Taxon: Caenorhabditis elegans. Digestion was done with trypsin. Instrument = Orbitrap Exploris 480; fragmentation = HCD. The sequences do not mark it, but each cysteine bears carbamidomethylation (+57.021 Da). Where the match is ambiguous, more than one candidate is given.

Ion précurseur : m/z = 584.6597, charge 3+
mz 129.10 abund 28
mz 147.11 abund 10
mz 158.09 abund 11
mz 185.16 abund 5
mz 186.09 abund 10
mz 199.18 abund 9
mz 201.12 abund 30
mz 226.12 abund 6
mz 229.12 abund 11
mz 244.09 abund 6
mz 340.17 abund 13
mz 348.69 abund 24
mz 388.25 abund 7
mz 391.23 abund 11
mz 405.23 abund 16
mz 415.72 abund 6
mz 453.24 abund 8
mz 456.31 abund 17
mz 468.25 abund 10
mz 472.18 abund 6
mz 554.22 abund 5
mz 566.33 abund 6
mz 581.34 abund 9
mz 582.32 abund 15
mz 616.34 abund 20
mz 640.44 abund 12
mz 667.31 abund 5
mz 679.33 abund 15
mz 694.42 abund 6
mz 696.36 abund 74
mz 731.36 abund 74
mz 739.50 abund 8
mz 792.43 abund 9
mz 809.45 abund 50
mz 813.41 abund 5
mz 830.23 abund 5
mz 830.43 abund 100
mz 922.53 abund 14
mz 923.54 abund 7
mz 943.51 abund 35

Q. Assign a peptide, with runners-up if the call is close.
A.
- DLKPQNLLVDNNGAIK - almost certain

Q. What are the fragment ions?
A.
- y(1), 147.11
- y(4), 388.25
- y(6), 616.34
- y(7), 731.36
- y(8), 830.43
- y(8)^2, 415.72
- y(9), 943.51
- b(2), 229.12
- b(5), 582.32
- b(6), 696.36
- b(6)^2, 348.69
- b(7), 809.45
- b(7)^2, 405.23
- b(8), 922.53
- y(1)-H2O, 129.10
- y(8)-NH3, 813.41
- b(6)-NH3, 679.33
- b(6)-NH3^2, 340.17
- b(7)-NH3, 792.43
- a(2), 201.12
- internal PQ, 226.12
- internal PQNL, 453.24
- internal KPQN, 468.25
- internal PQNLL, 566.33

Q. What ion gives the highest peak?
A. Ion y(8) is the peak at m/z 830.43: the last 8 residues (VDNNGAIK), charge 1+.

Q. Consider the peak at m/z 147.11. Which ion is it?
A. The ion y(1) accounts for m/z 147.11: the last residue (K), charge 1+.

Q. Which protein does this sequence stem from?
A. Cyclin-dependent kinase 1 (cdk-1, P34556), residues 146 to 161.